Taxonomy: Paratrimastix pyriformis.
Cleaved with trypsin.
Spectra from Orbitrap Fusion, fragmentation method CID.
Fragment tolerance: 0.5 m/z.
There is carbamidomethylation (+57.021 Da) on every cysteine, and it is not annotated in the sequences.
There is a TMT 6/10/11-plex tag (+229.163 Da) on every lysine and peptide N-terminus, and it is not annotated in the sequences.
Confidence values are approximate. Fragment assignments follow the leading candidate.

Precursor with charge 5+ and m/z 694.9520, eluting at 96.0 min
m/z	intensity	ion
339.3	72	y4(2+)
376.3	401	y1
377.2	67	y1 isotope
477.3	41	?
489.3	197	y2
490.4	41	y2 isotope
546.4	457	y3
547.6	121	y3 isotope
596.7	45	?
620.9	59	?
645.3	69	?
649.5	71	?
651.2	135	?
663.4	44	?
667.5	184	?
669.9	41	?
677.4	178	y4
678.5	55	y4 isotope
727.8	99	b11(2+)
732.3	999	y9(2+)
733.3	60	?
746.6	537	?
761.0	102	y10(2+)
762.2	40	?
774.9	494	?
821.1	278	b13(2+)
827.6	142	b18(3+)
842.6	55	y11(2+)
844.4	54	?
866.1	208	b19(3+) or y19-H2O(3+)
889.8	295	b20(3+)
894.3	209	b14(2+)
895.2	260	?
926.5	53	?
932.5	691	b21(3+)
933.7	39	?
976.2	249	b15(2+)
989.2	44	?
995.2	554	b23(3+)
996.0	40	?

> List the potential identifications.
1. GEQQGEWTHTAGEFYGDKDAQMGIK, 0.99

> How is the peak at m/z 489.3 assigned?
m/z 489.3 is due to y2, that is, the last 2 residues (IK), charge 1+.

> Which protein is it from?
Calnexin 1 (PAPYR_8154, A0ABQ8UFE8), residues 81 to 105.